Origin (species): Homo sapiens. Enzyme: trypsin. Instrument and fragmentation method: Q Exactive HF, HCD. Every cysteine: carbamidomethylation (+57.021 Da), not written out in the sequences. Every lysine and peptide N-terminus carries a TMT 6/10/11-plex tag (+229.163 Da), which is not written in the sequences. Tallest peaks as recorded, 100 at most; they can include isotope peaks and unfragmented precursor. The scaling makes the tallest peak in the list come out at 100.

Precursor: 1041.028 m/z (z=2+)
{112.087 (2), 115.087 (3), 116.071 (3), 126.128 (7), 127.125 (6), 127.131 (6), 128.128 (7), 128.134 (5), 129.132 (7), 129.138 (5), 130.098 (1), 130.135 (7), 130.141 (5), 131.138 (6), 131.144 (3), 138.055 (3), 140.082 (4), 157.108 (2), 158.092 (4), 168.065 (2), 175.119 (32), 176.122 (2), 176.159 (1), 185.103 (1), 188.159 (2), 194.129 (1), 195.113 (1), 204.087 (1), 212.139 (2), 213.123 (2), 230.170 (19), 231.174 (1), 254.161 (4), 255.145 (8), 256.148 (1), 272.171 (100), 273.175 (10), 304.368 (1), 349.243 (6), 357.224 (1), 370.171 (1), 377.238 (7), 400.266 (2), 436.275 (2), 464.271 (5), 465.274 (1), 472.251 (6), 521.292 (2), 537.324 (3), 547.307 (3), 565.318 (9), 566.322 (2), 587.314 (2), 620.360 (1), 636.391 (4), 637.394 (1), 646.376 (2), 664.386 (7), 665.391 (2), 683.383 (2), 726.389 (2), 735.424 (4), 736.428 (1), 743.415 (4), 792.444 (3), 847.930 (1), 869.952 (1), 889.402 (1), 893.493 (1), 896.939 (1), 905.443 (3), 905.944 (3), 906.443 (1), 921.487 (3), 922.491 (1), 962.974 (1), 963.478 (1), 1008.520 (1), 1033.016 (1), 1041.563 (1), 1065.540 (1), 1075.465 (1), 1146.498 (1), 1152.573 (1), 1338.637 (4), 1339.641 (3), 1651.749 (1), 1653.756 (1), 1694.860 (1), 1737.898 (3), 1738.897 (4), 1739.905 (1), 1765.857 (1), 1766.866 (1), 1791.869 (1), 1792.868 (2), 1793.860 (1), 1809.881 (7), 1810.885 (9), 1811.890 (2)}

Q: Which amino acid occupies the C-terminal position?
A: That is arginine (R).

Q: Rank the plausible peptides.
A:
* FSTVAGESGSADTVRDPR	secure

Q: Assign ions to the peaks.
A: imm. R-NH3 (112.09); reporter ion (126.13); reporter ion (127.13); reporter ion (127.13); reporter ion (128.13); reporter ion (128.13); reporter ion (129.13); reporter ion (129.14); reporter ion (130.14); reporter ion (130.14); reporter ion (131.14); reporter ion (131.14); y1-H2O (157.11); y1-NH3 (158.09); y1 (175.12); y1 M+1 (176.12); whole tag (230.17); whole tag M+1 (231.17); y2-H2O (254.16); y2-NH3 (255.15); y2-NH3 M+1 (256.15); y2 (272.17); y2 M+1 (273.18); a1 (349.24); int(TVR) (357.22); y3-NH3 (370.17); b1 (377.24); a2 (436.28); b2 (464.27); b2 M+1 (465.27); int(DTVR) (472.25); a3 (537.32); b3-H2O (547.31); b3 (565.32); b3 M+1 (566.32); a4 (636.39); a4 M+1 (637.39); b4-H2O (646.38); b4 (664.39); b4 M+1 (665.39); y6-NH3 (726.39); b5 (735.42); b5 M+1 (736.43); y6 (743.42); b6 (792.44); b15 2+ (847.93); a7 (893.49); b16-NH3 2+ (896.94); b16 2+ (905.44); b16 2+ M+1 (905.94); b16 2+ M+2 (906.44); b7 (921.49); b7 M+1 (922.49); b8 (1008.52); b9 (1065.54); b10 (1152.57); b12 (1338.64); b12 M+1 (1339.64); b15 (1694.86); b16-H2O (1791.87); b16-NH3 (1792.87); b16-NH3 M+1 (1793.86); b16 (1809.88); b16 M+1 (1810.89); b16 M+2 (1811.89)